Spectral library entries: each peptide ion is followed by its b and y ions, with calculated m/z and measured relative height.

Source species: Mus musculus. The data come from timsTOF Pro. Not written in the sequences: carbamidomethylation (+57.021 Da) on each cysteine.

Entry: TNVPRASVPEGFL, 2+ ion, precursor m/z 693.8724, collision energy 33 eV
picco 315.1663 int. 23 b3+
picco 336.1918 int. 23 y3+
picco 562.2872 int. 41 y5+
picco 661.3555 int. 22 y6+
picco 726.3893 int. 12 b7+
picco 825.4577 int. 100 b8+
picco 975.5258 int. 14 y9+
picco 1051.5531 int. 40 b10+
picco 1072.5786 int. 5 y10+

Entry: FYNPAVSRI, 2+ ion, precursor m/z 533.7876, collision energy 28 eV
picco 311.1390 int. 48 b2+
picco 375.2350 int. 58 y3+
picco 425.1819 int. 24 b3+
picco 474.3035 int. 34 y4+
picco 545.3406 int. 19 y5+
picco 642.3933 int. 100 y6+
picco 756.4363 int. 73 y7+
picco 919.4996 int. 27 y8+

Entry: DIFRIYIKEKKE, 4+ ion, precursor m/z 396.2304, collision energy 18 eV
picco 331.1976 int. 90 y5++
picco 387.7396 int. 64 y6++
picco 404.2504 int. 38 y3+
picco 469.2713 int. 60 y7++
picco 525.8134 int. 100 y8++
picco 532.2878 int. 69 b4+
picco 533.2930 int. 63 y4+
picco 603.8639 int. 46 y9++
picco 645.3719 int. 56 b5+
picco 661.3879 int. 10 y5+
picco 677.3981 int. 68 y10++
picco 774.4720 int. 22 y6+
picco 808.4352 int. 52 b6+

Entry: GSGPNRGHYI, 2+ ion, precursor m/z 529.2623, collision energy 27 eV
picco 295.1652 int. 41 y2+
picco 413.1779 int. 13 b5+
picco 432.2242 int. 18 y3+
picco 489.2456 int. 17 y4+
picco 569.2791 int. 19 b6+
picco 626.3005 int. 26 b7+
picco 645.3467 int. 13 y5+
picco 759.3896 int. 20 y6+
picco 763.3594 int. 100 b8+
picco 856.4424 int. 22 y7+
picco 913.4639 int. 12 y8+
picco 926.4227 int. 34 b9+